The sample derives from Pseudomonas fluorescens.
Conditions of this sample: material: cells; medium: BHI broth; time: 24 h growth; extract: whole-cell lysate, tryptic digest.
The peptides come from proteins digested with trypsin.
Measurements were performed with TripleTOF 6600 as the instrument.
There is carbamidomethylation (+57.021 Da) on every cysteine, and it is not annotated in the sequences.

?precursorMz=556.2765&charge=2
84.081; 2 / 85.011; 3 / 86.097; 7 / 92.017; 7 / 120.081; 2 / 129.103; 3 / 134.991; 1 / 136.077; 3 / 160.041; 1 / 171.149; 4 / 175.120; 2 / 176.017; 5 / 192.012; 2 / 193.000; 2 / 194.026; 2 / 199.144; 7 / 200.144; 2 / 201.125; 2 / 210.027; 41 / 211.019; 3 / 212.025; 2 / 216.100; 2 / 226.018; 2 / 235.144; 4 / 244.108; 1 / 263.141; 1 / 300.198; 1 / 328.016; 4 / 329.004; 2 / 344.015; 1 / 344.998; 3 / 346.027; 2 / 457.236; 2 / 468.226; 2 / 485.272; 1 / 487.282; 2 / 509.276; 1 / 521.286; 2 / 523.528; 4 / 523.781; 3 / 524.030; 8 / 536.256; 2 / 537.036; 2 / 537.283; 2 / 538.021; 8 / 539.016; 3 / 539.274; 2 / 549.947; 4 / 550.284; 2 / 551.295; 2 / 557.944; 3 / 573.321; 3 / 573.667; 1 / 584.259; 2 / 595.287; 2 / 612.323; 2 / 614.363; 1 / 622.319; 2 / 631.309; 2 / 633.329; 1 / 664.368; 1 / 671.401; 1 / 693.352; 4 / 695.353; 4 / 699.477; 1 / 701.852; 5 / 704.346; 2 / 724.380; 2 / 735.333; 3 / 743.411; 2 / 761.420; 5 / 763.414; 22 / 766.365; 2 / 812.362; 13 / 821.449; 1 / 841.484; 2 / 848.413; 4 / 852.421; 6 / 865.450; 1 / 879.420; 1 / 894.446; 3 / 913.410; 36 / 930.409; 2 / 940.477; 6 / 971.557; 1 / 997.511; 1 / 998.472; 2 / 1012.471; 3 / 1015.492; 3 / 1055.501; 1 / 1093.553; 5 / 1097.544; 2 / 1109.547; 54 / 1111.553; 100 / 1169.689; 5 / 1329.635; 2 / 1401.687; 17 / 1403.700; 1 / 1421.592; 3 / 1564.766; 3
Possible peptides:
- VVTPMHLDAE - very likely
PTMs: none; Formula: C48H78N12O16S; Mass error: +0.5 ppm; Explained intensity: 32%; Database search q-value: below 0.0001; Residues the ladder does not order: P4-M5, H6-E10
What each peak is: y5 584.26, y7 812.36, y8 913.41, y9 1012.47, b2 199.14, b3 300.20, a2 171.15, prec 1111.55, immonium L/I 86.10